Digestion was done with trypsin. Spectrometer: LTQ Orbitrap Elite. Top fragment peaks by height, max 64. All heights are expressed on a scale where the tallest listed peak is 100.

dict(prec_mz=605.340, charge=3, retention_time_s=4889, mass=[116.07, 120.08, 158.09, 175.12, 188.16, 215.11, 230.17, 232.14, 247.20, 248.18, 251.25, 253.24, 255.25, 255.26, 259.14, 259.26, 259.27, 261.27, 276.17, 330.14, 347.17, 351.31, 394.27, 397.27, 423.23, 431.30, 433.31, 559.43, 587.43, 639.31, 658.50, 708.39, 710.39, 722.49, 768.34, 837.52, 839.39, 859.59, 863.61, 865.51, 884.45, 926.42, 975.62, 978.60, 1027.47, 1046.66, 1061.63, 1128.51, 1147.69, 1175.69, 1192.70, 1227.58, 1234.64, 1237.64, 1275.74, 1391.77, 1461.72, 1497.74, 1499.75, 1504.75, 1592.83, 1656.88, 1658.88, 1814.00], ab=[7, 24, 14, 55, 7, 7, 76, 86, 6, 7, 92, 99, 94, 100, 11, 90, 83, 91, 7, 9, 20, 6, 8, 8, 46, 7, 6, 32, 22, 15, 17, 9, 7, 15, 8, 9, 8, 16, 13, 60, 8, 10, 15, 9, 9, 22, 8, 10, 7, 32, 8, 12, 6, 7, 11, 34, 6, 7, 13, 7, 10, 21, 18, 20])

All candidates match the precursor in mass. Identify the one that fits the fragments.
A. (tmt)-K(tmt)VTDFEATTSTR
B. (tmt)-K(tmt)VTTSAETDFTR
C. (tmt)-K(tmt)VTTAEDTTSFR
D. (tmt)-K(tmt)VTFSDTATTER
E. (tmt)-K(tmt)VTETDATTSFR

Option B.

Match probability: 99%
Labelled peaks:
230.17,whole tag
175.12,y1+
423.23,y3+
1391.77,b9+
1175.69,b7+
559.43,a1+
120.08,immonium F
587.43,b1+
1046.66,b6+
1814.00,parent+
658.50,a2+
975.62,b5+
639.31,y5+
158.09,y1-NH3+
1227.58,y11+
259.14,y2-NH3+
1128.51,y10+
926.42,y8+
1027.47,y9+
839.39,y7+
768.34,y6+
394.27,b3++
276.17,y2+